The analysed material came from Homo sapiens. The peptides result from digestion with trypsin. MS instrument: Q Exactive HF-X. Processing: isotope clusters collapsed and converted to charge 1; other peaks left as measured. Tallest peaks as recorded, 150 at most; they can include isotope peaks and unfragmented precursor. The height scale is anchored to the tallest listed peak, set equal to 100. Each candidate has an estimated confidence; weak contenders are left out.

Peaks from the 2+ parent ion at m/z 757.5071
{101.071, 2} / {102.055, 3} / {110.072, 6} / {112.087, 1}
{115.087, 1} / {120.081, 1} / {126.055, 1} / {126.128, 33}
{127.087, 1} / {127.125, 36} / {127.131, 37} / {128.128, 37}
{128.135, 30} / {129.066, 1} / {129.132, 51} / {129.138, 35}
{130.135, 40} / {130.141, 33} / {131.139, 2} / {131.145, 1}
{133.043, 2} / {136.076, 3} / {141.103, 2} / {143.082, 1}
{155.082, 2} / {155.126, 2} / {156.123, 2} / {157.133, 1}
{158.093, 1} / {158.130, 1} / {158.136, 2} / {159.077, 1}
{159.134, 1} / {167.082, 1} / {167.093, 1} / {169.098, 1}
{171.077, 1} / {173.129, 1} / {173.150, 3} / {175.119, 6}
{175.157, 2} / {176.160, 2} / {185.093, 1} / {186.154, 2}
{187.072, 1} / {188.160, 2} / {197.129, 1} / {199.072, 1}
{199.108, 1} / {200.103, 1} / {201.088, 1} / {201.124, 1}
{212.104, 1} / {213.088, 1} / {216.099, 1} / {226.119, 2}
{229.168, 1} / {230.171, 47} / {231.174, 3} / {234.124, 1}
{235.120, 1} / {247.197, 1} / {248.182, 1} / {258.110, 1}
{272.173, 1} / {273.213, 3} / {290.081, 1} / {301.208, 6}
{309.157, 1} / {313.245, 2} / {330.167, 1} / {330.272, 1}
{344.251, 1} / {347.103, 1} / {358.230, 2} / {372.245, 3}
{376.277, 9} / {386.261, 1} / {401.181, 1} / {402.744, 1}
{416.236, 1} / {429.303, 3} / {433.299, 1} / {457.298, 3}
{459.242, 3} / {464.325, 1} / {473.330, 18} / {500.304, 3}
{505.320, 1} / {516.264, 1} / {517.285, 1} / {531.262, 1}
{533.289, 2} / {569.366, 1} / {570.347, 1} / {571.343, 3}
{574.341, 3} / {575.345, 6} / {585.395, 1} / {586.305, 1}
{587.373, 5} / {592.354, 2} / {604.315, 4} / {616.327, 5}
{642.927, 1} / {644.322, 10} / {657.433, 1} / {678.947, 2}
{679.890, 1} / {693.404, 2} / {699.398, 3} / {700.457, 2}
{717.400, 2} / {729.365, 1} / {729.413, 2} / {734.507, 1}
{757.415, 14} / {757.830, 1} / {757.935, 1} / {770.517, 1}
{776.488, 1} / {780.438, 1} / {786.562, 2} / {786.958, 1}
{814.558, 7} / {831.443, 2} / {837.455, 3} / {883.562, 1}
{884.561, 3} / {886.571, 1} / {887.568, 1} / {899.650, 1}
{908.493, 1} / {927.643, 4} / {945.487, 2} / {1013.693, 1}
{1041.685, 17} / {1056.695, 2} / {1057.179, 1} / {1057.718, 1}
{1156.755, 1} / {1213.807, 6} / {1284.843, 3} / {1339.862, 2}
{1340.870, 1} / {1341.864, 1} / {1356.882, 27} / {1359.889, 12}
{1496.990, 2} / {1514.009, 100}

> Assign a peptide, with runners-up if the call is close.
  [TMT6plex]-AGVK[TMT6plex]INPK[TMT6plex] [0.99]

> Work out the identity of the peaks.
376.277 = y1, 473.330 = y2, 587.373 = y3, 700.457 = y4, 1057.718 = y5, 1213.807 = y7, 301.208 = b1, 358.230 = b2, 457.298 = b3, 814.558 = b4, 927.643 = b5, 464.325 = b5++, 1041.685 = b6, 569.366 = y3-H2O, 570.347 = y3-NH3, 273.213 = a1, 429.303 = a3, 786.562 = a4, 899.650 = a5, 1013.693 = a6, 1514.009 = precursor, 585.395 = internal-K[TMT6plex]IN, 230.171 = whole tag, 126.128 = tag reporter, 127.125 = tag reporter, 127.131 = tag reporter, 128.128 = tag reporter, 128.135 = tag reporter, 129.132 = tag reporter, 129.138 = tag reporter, 130.135 = tag reporter, 130.141 = tag reporter, 131.139 = tag reporter, 131.145 = tag reporter, 231.174 = whole tag 13C

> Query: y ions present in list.
y1, y2, y3, y4, y5 and y7.

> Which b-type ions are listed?
b1, b2, b3, b4, b5 and b6.

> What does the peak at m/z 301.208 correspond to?
For m/z 301.208, the assignment is b1: the first residue (A), charge 1+.

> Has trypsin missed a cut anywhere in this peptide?
Cleavage was missed after K4, for a total of 1.